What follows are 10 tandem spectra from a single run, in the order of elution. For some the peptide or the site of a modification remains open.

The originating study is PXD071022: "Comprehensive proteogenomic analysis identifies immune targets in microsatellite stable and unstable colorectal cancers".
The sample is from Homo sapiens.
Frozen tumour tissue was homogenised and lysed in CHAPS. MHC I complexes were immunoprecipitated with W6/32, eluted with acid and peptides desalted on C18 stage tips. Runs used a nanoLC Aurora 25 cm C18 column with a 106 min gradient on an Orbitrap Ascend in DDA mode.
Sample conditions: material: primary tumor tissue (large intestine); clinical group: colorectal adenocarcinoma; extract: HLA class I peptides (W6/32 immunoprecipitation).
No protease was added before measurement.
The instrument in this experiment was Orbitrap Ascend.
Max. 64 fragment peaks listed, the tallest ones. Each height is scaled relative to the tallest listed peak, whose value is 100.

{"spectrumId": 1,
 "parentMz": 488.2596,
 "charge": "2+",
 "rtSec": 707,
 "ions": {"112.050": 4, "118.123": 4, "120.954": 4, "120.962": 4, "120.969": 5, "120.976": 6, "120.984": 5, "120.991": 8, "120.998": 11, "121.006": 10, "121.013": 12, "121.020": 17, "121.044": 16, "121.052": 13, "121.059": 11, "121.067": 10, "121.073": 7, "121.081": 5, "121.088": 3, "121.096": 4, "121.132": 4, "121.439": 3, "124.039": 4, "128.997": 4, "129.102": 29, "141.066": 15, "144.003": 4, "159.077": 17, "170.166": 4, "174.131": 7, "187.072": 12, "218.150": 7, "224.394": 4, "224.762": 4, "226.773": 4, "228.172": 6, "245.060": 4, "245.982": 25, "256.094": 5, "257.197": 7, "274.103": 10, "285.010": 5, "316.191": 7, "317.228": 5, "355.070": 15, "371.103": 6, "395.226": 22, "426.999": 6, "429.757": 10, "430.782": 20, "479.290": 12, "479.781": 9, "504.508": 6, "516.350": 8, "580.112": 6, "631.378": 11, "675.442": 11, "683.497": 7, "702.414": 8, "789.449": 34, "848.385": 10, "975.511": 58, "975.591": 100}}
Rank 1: GESADAVKKA, probability 95%
Modified residues: none
Intensity explained: 28%
Residues whose order the peaks leave open: G1-E2, A6-K8, K9-A10
Fragment assignments:
ion	m/z
y2+	218.15
y5+	516.35
y6+	631.38
y6++	316.19
y7+	702.41
y8+	789.45
y8++	395.23
b2+	187.07
b3+	274.10
b3-H2O+	256.09
a2+	159.08
prec+	975.51

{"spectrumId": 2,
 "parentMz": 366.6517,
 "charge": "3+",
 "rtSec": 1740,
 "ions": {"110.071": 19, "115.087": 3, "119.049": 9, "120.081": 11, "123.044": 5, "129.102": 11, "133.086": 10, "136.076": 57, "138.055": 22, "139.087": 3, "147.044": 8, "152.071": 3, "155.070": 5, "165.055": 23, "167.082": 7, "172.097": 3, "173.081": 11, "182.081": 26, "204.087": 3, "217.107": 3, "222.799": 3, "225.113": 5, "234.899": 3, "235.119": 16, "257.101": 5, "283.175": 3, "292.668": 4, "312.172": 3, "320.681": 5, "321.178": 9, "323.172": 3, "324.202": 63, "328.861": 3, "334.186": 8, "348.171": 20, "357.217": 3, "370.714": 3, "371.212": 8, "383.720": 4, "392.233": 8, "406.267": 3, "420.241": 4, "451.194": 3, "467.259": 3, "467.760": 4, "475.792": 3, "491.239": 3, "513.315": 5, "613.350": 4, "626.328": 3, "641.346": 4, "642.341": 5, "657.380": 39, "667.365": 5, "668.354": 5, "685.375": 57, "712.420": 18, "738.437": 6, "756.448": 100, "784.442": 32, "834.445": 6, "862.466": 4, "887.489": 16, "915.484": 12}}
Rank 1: unassigned

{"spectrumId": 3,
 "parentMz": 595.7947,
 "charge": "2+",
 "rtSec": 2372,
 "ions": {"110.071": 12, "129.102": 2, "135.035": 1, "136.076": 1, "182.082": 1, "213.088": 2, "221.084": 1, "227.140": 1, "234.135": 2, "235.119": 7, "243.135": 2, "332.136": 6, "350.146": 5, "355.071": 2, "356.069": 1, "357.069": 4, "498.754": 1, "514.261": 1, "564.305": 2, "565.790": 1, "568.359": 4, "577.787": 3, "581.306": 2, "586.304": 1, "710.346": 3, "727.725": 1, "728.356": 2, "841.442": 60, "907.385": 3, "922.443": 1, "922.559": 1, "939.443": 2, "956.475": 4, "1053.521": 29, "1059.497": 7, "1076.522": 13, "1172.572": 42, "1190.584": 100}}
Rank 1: HPDPRTPEEL, probability 90%
Modified residues: none
Intensity explained: 69%
Residues whose order the peaks leave open: P4-L10
Fragment assignments:
ion	m/z
y7+	841.44
y8+	956.48
y9+	1053.52
b2+	235.12
b3+	350.15
y2-H2O+	243.14
y8-NH3+	939.44
b3-H2O+	332.14
prec+	1190.58
internal PRTPE	581.31
internal PRTPEE	710.35
imm. H	110.07

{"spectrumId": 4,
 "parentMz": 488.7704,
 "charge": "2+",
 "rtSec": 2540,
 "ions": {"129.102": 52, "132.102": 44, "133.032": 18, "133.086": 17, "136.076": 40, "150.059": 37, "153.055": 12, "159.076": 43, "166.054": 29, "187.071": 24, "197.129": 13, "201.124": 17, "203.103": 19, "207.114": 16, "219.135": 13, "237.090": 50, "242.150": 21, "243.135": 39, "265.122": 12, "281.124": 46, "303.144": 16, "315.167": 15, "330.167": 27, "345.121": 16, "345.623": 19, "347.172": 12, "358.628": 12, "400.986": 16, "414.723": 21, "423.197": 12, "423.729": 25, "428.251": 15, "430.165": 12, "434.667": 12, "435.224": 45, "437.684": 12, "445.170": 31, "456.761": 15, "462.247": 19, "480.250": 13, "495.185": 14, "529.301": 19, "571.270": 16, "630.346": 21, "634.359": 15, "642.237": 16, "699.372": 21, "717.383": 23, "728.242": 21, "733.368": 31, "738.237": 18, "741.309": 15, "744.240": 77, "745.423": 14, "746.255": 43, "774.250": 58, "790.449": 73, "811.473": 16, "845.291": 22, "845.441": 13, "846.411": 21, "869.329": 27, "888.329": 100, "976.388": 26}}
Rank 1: GEKLTTSQL, probability 98%
Modified residues: none
Intensity explained: 20%
Residues whose order the peaks leave open: G1-E2
Fragment assignments:
ion	m/z
y1+	132.10
b2+	187.07
b3+	315.17
b4+	428.25
b5+	529.30
b6+	630.35
b7+	717.38
b8+	845.44
y2-H2O+	242.15
y2-NH3+	243.14
y3-NH3+	330.17
b7-H2O+	699.37
a2+	159.08

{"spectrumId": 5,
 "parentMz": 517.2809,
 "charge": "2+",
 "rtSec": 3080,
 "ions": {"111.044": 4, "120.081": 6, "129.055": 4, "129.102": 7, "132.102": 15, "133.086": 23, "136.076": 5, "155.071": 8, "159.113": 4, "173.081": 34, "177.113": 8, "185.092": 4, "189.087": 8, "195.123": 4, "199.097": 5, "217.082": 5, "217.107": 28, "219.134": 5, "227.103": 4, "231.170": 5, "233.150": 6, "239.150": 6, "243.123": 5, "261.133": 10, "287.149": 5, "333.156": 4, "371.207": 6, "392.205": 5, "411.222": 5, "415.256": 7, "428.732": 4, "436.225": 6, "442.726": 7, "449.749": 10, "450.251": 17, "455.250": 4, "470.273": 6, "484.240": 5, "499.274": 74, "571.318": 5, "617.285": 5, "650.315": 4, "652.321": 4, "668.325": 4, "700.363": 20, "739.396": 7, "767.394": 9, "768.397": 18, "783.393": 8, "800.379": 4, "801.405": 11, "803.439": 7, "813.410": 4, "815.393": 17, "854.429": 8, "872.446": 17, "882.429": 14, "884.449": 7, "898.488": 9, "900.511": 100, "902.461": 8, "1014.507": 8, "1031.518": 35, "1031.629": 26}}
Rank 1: REALTETTL, probability 90%
Modified residues: none
Intensity explained: 13%
Residues whose order the peaks leave open: R1-L4
Fragment assignments:
ion	m/z
y1+	132.10
y2+	233.15
b4+	470.27
b5+	571.32
b6+	700.36
b7+	801.41
b8+	902.46
b7-H2O+	783.39
b7-H2O++	392.21
b8-H2O+	884.45
b8-H2O++	442.73

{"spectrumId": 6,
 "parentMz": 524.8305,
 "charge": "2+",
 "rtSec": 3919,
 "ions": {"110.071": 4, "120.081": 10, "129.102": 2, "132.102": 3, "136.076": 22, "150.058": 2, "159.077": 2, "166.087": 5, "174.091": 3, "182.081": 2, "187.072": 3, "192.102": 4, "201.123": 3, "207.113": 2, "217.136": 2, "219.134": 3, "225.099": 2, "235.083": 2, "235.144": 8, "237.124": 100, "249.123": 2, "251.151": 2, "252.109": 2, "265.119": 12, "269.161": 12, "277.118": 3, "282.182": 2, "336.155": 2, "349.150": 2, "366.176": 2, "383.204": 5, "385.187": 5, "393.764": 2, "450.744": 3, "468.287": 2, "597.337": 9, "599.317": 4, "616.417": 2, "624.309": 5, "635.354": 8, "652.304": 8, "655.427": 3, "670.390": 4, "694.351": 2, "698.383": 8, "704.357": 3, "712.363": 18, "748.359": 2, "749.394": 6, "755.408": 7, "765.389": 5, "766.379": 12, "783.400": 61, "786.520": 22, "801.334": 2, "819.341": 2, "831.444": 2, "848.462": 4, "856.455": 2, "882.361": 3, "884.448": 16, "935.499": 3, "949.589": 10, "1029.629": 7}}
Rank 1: VYGLLRSKL, probability 50%
Fragment assignments:
ion	m/z
y1+	132.10
y5+	616.42
y7+	786.52
y7++	393.76
y8+	949.59
a2+	235.14
imm. Y	136.08
Probable co-eluting peptide: TYADTLNHL (2+), giving b2+ 265.12, y2+ 269.16, b3+ 336.16, y3+ 383.20, y5+ 597.34, y6+ 712.36, y7+ 783.40

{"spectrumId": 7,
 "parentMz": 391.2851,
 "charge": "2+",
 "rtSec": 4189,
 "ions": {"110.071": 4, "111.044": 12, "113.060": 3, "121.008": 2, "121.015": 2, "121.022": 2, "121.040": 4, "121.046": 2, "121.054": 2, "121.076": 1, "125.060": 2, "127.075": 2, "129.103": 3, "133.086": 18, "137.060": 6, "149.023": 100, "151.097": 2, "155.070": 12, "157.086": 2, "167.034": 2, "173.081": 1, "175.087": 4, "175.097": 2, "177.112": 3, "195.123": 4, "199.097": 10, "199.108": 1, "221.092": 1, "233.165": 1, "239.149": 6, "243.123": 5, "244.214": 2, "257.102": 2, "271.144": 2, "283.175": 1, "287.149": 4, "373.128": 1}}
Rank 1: unidentified

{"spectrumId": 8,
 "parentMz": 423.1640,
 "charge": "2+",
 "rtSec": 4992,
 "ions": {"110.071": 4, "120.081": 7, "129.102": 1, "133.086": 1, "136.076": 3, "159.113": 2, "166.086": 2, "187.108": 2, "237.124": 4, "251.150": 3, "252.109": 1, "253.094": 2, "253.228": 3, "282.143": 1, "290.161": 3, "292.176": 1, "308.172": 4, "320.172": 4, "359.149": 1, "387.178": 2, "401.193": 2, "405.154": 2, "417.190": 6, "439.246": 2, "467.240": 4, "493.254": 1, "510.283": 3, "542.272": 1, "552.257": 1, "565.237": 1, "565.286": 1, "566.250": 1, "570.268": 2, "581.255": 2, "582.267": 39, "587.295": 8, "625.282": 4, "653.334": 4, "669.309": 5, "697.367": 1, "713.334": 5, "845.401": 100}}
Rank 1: no peptide assigned

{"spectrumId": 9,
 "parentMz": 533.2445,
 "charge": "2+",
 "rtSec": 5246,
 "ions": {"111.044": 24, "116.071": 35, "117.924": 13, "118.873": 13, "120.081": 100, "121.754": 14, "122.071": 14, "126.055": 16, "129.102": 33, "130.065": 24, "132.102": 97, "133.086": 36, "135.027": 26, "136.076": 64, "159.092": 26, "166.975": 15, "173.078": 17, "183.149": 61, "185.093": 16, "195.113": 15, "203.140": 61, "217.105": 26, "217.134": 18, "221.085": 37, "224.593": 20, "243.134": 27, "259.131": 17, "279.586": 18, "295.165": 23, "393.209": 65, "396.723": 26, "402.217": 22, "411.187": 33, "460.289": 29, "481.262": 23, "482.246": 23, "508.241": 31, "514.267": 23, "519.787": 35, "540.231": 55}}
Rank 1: no peptide assigned

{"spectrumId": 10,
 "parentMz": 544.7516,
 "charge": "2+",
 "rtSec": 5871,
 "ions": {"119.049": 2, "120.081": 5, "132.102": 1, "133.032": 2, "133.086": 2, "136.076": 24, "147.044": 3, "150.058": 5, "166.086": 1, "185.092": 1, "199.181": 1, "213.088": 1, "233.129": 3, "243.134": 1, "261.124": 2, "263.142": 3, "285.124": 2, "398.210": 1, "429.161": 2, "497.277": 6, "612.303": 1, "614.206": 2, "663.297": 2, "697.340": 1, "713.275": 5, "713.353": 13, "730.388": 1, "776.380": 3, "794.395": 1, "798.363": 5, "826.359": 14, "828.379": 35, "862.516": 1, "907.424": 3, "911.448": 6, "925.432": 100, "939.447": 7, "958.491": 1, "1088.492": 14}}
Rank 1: YPDTPVSYF, probability 90% / YPDFLRM[Oxidation]M, probability 5%
Modified residues: none
Intensity explained: 72%
Residues whose order the peaks leave open: P5-Y8
Fragment assignments for the first candidate:
ion	m/z
y1+	166.09
y5+	612.30
y6+	713.35
y7+	828.38
y8+	925.43
b2+	261.12
y8-H2O+	907.42
a2+	233.13
prec+	1088.49
internal PD-CO	185.09
internal PD	213.09
imm. F	120.08
imm. Y	136.08